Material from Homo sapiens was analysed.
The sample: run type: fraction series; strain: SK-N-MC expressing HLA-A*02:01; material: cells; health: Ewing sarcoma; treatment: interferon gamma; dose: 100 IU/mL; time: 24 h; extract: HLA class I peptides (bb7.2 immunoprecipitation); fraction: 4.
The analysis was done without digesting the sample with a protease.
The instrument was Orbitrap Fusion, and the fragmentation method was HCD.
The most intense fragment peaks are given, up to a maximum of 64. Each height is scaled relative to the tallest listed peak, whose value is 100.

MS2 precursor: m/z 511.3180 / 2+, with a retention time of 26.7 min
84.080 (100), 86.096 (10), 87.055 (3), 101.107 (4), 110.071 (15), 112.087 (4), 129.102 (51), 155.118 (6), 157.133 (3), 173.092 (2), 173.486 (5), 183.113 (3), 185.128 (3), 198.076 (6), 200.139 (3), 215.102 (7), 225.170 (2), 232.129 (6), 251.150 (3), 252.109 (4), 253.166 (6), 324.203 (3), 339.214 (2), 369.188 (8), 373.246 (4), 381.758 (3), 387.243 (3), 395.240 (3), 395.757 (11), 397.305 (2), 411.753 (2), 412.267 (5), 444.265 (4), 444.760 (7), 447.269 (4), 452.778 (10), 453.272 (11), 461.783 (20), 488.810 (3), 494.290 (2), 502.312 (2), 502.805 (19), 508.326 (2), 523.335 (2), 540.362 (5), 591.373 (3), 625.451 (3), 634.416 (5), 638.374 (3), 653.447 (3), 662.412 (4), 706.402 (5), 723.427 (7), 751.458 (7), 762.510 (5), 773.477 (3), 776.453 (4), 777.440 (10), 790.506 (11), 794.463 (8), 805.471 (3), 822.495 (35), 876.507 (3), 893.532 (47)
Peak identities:
- 232.129: y2
- 369.188: y3
- 638.374: y5
- 751.458: y6
- 822.495: y7
- 411.753: y7++
- 893.532: y8
- 447.269: y8++
- 200.139: b2
- 540.362: b5
- 653.447: b6
- 790.506: b7
- 395.757: b7++
- 452.778: b8++
- 215.102: y2-NH3
- 805.471: y7-NH3
- 876.507: y8-NH3
- 183.113: b2-NH3
- 253.166: b3-H2O
- 523.335: b5-NH3
- 773.477: b7-NH3
- 387.243: b7-NH3++
- 444.265: b8-NH3++
- 101.107: a1
- 625.451: a6
- 762.510: a7
- 502.312: prec-H2O++
- 502.805: prec-NH3++
- 157.133: int AL-CO
- 185.128: int AL
- 251.150: int IH
- 252.109: int HN
- 412.267: int AALR
- 84.080: imm K-NH3
- 86.096: imm L/I
- 87.055: imm N
- 110.071: imm H
- 112.087: imm R-NH3
Shortlist:
#1 KAALRIHNV (near certain, 99%)
PTMs: none; Chemical formula: C45H80N16O11; Theoretical neutral mass: 1020.6192 Da; Backbone bonds with an ion: 8 of 8; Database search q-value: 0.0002; Order not fixed by the main ion series: none